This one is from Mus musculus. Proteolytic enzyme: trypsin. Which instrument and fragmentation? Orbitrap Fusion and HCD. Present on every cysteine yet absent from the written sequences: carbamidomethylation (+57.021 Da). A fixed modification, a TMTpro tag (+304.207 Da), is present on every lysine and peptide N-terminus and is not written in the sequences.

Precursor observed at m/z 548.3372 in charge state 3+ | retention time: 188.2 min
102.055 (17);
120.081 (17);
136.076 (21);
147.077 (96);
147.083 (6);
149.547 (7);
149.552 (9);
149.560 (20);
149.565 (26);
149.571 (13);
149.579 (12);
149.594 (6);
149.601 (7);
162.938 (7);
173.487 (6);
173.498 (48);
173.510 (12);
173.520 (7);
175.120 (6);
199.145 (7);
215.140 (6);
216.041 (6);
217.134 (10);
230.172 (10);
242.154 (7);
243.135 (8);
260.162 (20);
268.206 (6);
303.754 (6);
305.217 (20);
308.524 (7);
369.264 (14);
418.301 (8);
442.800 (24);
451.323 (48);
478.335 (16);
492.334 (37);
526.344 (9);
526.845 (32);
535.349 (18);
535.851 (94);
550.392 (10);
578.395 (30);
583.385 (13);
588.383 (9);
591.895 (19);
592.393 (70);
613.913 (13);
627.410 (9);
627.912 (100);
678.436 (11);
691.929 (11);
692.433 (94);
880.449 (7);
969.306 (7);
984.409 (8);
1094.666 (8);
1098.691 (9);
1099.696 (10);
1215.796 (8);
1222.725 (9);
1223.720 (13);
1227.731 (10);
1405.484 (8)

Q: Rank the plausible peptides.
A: {"KFVSLAELQ": 0.99}

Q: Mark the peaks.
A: 627.912 b6++, 147.077 y1, 535.851 b4++, 692.433 b7++, 592.393 b5++, 492.334 b3++, 526.845 b4-H2O++, 442.800 b2++, 260.162 y2, 305.217 intact tag, 120.081 immonium F, 102.055 immonium E, 369.264 b1++, 583.385 b5-H2O++, 243.135 y2-NH3

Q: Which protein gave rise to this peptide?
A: Epoxide hydrolase 1 (Ephx1, Q9D379), residues 447 to 455.